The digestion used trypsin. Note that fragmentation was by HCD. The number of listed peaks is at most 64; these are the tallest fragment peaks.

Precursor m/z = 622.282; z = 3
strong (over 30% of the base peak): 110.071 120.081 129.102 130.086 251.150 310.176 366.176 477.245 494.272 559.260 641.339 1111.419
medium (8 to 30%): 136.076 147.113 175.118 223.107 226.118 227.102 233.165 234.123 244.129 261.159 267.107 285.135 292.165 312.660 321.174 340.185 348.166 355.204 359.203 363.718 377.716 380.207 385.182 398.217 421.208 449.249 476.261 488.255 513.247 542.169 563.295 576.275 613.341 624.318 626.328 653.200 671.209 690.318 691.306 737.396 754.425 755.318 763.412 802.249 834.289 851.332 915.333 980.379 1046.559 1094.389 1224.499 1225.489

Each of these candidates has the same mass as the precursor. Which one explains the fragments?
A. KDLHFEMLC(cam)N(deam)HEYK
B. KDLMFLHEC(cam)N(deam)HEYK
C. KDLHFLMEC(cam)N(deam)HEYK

The peptide is KDLHFLMEC(cam)N(deam)HEYK (C).

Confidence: 0.99
Assigned peaks: 110.071 [imm. H], 120.081 [imm. F], 129.102 [y1-H2O], 130.086 [y1-NH3], 136.076 [imm. Y], 147.113 [y1], 226.118 [b2-H2O], 227.102 [b2-NH3], 233.165 [int. FL-CO], 244.129 [b2], 251.150 [int. LH], 261.159 [int. FL], 267.107 [int. HE], 285.135 [int. HF], 292.165 [y2-H2O], 310.176 [y2], 312.660 [b5-NH3^2], 321.174 [b5^2], 340.185 [b3-NH3], 366.176 [int. DLH], 377.716 [b6^2], 398.217 [int. LHF], 421.208 [y3-H2O], 476.261 [b4-H2O], 477.245 [b4-NH3], 494.272 [b4], 513.247 [int. DLHF], 542.169 [int. EC(cam)N(deam)H], 576.275 [y4], 613.341 [a5], 624.318 [b5-NH3], 641.339 [b5], 691.306 [y5], 737.396 [b6-NH3], 754.425 [b6], 851.332 [y6], 980.379 [y7], 1094.389 [y8-NH3], 1111.419 [y8], 1224.499 [y9]